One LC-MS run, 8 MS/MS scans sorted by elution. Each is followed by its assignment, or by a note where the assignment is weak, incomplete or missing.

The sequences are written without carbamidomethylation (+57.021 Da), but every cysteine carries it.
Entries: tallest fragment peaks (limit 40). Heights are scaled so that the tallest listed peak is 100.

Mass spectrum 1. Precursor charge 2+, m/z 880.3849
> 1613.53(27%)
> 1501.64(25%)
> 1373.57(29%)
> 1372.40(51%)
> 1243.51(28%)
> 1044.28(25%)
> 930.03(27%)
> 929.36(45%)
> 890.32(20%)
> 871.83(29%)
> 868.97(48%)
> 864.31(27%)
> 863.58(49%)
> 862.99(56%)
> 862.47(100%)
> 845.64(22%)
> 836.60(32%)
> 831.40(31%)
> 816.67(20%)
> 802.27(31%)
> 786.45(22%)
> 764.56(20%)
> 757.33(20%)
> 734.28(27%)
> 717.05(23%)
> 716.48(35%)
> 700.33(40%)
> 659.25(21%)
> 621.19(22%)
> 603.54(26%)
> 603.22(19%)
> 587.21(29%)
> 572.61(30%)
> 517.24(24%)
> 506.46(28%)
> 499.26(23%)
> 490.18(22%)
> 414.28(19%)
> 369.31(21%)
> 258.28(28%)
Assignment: unknown
Observed mass: 1758.755 Da

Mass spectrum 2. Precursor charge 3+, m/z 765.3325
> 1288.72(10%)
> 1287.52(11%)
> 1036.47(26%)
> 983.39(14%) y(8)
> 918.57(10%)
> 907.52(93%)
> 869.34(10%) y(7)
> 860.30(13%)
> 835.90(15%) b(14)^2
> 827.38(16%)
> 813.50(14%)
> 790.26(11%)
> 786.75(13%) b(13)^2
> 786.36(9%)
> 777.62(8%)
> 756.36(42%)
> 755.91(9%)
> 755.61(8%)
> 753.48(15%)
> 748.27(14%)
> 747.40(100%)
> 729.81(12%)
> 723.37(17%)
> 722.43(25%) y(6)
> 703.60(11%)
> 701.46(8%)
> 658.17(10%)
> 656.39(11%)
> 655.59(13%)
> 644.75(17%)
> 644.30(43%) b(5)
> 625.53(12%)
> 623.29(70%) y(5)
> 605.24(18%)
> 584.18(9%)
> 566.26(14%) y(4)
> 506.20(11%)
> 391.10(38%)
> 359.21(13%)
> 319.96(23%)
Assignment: YLTEHPDPNNENM[Oxidation]VGYNNR isolated at M+1 (fairly confident)
Formula: C96H141N29O35S
Explained intensity: 24%
Observed mass: 2292.976 Da (M+1 peak)

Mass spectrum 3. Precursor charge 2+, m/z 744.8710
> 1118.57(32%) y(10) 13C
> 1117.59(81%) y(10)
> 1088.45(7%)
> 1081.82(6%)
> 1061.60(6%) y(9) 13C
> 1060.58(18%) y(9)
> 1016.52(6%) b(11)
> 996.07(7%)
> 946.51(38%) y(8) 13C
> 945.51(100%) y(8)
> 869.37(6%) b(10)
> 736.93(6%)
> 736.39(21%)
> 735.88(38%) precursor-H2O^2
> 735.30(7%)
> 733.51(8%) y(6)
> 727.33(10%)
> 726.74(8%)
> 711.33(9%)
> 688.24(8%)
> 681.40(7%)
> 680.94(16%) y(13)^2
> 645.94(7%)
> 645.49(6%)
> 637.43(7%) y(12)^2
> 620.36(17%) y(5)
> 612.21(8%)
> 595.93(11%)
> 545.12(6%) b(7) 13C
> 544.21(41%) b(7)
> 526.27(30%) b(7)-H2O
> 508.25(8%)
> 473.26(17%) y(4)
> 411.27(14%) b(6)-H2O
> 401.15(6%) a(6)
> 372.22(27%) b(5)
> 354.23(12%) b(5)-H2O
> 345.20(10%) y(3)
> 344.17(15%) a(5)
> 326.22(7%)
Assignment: AGSGVGDPDLFQVAR (confident)
Formula: C64H101N19O22
Error: -6.3 ppm
Explained intensity: 79%
Observed mass: 1487.727 Da

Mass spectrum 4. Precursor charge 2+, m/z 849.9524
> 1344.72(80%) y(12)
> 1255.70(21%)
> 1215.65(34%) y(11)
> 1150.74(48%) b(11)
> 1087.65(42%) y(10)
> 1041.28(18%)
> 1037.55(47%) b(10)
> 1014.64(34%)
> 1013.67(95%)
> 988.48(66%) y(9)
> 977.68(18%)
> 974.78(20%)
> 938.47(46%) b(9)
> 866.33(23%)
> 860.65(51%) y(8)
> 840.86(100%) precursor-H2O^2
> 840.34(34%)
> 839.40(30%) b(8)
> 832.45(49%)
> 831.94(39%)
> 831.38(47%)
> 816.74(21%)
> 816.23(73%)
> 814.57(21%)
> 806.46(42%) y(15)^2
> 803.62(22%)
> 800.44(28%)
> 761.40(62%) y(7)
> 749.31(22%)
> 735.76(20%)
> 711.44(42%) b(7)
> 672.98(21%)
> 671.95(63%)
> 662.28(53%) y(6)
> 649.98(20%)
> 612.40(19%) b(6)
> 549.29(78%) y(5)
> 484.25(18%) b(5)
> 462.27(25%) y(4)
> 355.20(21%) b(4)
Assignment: SPAVEQVQVVLSTEGR (confident)
Formula: C72H123N21O26
Error: -2.7 ppm
Explained intensity: 56%
Observed mass: 1697.890 Da

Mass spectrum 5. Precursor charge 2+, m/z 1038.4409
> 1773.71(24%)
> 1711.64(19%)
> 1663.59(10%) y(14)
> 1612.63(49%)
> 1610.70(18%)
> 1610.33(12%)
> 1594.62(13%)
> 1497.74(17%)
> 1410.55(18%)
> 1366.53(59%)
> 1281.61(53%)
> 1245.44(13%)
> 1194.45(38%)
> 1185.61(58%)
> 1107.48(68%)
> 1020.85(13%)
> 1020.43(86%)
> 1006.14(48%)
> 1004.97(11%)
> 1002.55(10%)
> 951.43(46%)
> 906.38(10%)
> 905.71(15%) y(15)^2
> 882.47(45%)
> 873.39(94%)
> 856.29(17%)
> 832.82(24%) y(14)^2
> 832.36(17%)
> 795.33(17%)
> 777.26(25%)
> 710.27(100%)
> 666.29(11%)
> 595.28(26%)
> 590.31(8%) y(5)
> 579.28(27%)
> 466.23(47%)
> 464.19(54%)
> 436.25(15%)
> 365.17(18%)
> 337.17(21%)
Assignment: TYFPDDCIDQTEAWGTR isolated at M+1 (tentative)
Observed mass: 2074.867 Da (M+1 peak)

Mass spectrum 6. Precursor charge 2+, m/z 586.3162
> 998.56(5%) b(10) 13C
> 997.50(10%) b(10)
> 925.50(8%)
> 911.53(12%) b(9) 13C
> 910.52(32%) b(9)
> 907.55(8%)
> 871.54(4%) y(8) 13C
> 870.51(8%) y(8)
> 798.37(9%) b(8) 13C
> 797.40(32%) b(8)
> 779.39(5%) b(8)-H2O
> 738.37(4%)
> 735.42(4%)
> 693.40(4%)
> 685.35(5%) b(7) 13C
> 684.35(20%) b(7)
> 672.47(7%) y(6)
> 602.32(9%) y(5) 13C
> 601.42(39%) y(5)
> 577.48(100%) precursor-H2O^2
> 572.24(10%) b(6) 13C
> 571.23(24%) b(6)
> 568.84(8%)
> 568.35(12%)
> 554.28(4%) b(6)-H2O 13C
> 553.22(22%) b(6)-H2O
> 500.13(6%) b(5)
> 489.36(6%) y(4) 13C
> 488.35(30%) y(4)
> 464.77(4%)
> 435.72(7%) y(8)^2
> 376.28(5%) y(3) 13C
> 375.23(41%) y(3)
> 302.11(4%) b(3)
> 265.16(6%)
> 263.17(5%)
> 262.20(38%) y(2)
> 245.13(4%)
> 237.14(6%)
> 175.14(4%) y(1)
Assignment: [Formyl]-TDGPTALILSR (fairly confident)
Formula: C50H86N14O18
Error: -5.6 ppm
Explained intensity: 88%
Observed mass: 1170.618 Da

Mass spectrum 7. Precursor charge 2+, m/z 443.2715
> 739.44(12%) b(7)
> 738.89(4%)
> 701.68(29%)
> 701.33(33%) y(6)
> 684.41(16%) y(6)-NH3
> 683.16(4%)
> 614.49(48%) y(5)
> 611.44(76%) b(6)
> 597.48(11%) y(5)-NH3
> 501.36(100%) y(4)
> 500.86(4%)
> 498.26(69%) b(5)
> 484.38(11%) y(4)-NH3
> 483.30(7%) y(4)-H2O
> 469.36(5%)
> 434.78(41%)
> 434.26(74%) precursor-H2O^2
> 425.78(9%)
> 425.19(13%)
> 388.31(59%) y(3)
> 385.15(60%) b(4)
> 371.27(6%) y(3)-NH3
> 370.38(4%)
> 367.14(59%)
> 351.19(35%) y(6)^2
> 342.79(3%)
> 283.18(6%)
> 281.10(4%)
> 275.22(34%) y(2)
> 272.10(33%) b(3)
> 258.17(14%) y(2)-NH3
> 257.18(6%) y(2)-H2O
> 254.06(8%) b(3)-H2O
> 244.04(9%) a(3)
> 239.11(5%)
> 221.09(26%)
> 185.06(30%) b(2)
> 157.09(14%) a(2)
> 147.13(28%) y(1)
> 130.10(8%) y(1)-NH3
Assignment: [Formyl]-GVSLLLQK (fairly confident)
Formula: C40H72N10O12
Error: -5.3 ppm
Explained intensity: 79%
Observed mass: 884.528 Da

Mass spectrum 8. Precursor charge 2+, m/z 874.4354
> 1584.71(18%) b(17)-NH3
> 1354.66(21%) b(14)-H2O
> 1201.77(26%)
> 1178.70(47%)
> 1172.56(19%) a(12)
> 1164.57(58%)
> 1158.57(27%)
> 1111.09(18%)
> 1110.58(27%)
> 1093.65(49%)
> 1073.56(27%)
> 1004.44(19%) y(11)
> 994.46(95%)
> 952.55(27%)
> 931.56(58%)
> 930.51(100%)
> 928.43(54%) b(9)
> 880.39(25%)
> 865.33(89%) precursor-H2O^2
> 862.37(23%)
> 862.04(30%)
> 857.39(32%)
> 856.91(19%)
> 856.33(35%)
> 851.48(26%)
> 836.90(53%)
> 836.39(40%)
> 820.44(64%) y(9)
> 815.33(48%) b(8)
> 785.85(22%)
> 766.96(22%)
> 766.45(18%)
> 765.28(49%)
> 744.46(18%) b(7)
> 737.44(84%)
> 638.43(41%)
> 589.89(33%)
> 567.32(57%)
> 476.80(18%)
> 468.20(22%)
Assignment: [Formyl]-AITDSLDALGNTTAATGK (doubtful)
Observed mass: 1746.856 Da

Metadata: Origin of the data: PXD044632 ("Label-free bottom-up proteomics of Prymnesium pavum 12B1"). Sampled organism(s): Prymnesium parvum. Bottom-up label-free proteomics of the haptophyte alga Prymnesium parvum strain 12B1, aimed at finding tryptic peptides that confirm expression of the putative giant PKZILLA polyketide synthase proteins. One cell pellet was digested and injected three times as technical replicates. Sample details: strain: 12B1; material: lyophilized cell pellet; extract: tryptic peptides (urea/SDS lysate). Digestion of the proteins employed trypsin. Fragmentation was carried out by CID, with Orbitrap Fusion as the instrument. Fragment m/z values are accurate only to about 0.5.